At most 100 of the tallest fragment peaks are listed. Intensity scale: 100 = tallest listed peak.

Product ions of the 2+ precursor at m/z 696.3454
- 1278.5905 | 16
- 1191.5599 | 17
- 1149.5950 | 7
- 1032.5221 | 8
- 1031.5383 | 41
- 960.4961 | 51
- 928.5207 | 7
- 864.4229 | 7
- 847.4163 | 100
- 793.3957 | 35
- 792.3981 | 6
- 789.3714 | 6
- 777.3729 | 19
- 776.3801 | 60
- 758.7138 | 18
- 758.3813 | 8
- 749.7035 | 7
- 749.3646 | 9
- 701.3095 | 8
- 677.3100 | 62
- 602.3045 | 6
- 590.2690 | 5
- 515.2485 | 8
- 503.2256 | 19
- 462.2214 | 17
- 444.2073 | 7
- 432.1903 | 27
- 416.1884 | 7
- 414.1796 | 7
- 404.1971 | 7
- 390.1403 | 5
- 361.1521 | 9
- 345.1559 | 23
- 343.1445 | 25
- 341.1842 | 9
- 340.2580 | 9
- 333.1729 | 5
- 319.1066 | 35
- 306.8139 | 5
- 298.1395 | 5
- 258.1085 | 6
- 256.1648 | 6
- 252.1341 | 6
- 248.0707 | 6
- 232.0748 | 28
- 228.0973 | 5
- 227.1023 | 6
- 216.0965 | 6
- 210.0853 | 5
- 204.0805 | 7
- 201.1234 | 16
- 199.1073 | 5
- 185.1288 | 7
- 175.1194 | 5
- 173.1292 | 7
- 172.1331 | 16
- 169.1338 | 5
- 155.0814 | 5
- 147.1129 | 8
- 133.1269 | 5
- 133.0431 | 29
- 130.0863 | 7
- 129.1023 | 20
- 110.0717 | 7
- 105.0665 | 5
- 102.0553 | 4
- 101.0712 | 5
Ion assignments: 147.1129 -> y1, 333.1729 -> y3, 462.2214 -> y4, 590.2690 -> y5, 677.3100 -> y6, 776.3801 -> y7, 847.4163 -> y8, 960.4961 -> y9, 1031.5383 -> y10, 1191.5599 -> y11, 1278.5905 -> y12, 201.1234 -> b2, 361.1521 -> b3, 432.1903 -> b4, 129.1023 -> y1-H2O, 130.0863 -> y1-NH3, 444.2073 -> y4-H2O, 758.3813 -> y7-H2O, 343.1445 -> b3-H2O, 414.1796 -> b4-H2O, 173.1292 -> a2, 404.1971 -> a4, 185.1288 -> internal AL, 204.0805 -> internal C(+57.02)A-CO, 216.0965 -> internal SQ, 232.0748 -> internal C(+57.02)A, 248.0707 -> internal SC(+57.02), 256.1648 -> internal ALA, 258.1085 -> internal QE, 319.1066 -> internal SC(+57.02)A, 345.1559 -> internal C(+57.02)AL, 101.0712 -> imm Q, 102.0553 -> imm E, 133.0431 -> imm C(cam)
Candidate peptides: {"ISC(+57.02)ALAVSQEADK": "99%"}
PTMs: carbamidomethylation on C3 | Chemical formula: C57H98N16O22S | Precursor error: +0.0 ppm | From protein: T-complex protein 1 subunit epsilon (CCT5, P48643) | Protein's organism: Homo sapiens | Precursor neutral mass: 1390.676 Da | Order not fixed by the main ion series: A11-D12

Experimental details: Taxon: Homo sapiens. Conditions of this sample: material: cultured cells; method: SILAC triplex (light, medium, heavy), Q Exactive HCD DDA; mixed cell types: embryonic stem cells, embryonic stem cell-derived MSC, bone marrow-derived MSC; extract: chromatin-bound protein fraction; fraction: 2. Precursor fragmentation: HCD.